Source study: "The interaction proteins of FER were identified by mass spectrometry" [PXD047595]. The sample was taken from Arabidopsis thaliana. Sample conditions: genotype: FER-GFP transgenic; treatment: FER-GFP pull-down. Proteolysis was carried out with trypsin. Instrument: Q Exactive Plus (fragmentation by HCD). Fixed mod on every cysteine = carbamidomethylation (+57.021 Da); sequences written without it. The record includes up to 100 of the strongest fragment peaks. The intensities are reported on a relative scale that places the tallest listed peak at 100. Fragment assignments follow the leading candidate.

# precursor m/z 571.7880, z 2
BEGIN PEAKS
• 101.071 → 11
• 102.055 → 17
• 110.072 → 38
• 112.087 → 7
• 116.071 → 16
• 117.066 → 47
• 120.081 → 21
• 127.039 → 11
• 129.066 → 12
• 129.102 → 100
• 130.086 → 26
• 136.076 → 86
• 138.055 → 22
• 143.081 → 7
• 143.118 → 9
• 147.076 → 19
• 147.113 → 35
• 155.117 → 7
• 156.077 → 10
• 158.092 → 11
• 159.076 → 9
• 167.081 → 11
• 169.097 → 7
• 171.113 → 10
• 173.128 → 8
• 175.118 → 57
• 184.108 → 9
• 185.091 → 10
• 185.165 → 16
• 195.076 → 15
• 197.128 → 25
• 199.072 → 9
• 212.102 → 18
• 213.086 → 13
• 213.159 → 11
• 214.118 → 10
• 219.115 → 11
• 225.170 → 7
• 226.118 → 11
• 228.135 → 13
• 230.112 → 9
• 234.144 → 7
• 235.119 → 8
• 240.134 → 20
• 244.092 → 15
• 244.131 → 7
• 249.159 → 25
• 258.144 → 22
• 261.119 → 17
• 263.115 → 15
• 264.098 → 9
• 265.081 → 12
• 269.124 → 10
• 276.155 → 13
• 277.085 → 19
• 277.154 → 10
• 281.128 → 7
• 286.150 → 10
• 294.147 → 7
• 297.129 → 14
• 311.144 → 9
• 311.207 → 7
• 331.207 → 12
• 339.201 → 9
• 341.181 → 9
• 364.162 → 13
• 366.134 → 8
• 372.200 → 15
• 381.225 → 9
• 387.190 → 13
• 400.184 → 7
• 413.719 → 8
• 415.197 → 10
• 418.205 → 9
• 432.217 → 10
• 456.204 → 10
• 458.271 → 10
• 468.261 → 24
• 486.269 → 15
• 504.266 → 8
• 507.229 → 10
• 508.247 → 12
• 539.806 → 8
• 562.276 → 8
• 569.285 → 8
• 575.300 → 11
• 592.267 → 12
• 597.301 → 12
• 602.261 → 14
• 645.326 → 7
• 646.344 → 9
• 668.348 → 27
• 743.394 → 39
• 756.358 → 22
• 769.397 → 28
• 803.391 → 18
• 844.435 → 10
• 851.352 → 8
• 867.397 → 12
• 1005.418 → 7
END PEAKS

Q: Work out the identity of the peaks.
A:
y1 +K 147.113
y2 +E 276.155
y4 +VE 504.266
y5 +A 575.300
y6 +A 646.344
y7 +P 743.394
y7++ 372.200
y8 +T 844.435
b2 +NP 212.102
b4 +ST 400.184
y1-H2O 129.102
y1-NH3 130.086
y2-H2O 258.144
y3-H2O 387.190
y8-H2O++ 413.719
b2-NH3 195.076
b3-H2O 281.128
a2 184.108
imm(E) 102.055

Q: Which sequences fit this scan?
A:
1. NPSTPAAVEEK - firm, 99%

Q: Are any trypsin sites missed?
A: Count: 0.

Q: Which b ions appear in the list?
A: b2 and b4.

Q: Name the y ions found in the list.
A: y1, y2, y4, y5, y6, y7 and y8.

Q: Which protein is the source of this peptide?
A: Delta-9 acyl-lipid desaturase 2 (ADS2, Q9SID2), residues 14 to 24.